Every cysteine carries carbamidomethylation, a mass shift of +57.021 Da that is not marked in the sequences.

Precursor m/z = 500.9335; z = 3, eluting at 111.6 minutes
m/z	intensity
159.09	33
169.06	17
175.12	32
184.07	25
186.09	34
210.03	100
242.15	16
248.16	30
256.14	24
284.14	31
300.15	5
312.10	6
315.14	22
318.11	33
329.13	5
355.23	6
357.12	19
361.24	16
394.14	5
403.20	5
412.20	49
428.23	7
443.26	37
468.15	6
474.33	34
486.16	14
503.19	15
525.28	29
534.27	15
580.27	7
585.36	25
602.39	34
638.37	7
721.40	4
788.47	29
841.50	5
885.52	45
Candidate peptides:
#1 ANMGEIPWQLLTK (firm)
Theoretical neutral mass: 1499.7806 Da | Bonds covered: 8 of 12 | From protein: Mannan-binding lectin serine protease 2 (LOC106597909, A0A1S3QWE3) | Location: 439-451 | Observed mass: 1499.779 Da | Order not fixed by the main ion series: A1-N2, M3-E5, T12-K13
Peak annotations:
* 248.16 = y2
* 361.24 = y3
* 474.33 = y4
* 602.39 = y5
* 788.47 = y6
* 885.52 = y7
* 443.26 = y7 2+
* 186.09 = b2
* 503.19 = b5
* 585.36 = y5-NH3
* 169.06 = b2-NH3
* 357.12 = b4-NH3
* 486.16 = b5-NH3
* 242.15 = int QL
* 256.14 = int PW-CO
* 284.14 = int PW
* 300.15 = int GEI
* 315.14 = int WQ
* 318.11 = int MGE
* 355.23 = int QLL
* 412.20 = int PWQ
* 428.23 = int WQL
* 525.28 = int IPWQ
* 638.37 = int PWQLL
* 159.09 = imm. W

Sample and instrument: The sample material stems from Salmo salar. Atlantic salmon were fed a fishmeal control diet or diets with soybean meal and/or Candida utilis yeast to study distal intestine responses and plasma proteome changes. Plasma from four fish per diet (fishmeal, soybean meal, soybean meal plus 200 g/kg C. utilis, fishmeal plus 200 g/kg C. utilis) was sampled after 30 days of feeding and analysed by label-free proteomics. Sample conditions: material: blood plasma. Proteolytic enzyme: trypsin. The mass spectrometer used for acquisition was Q Exactive.